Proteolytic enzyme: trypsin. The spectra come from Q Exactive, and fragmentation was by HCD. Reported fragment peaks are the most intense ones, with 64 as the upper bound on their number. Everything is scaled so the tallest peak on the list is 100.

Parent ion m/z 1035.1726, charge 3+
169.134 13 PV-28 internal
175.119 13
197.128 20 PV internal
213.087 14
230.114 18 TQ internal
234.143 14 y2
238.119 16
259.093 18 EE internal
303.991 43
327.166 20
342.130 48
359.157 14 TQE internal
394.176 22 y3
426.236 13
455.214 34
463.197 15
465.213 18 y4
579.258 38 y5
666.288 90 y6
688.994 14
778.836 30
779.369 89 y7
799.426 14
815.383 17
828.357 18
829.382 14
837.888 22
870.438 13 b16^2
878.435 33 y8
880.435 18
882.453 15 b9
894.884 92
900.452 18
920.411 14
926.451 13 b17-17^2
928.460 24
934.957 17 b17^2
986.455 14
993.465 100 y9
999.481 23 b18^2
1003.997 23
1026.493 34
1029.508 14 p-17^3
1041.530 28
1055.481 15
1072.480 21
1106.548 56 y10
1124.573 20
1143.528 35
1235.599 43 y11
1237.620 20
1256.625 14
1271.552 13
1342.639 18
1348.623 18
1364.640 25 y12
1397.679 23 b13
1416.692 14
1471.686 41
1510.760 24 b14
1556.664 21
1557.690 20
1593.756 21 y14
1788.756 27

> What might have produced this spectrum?
- DSAPVLEGLKEEEITQEEIDVLSNAC[Carbamidomethyl]SK [0.99]

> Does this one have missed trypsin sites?
The missed-cleavage count is 1, with no cut after K10.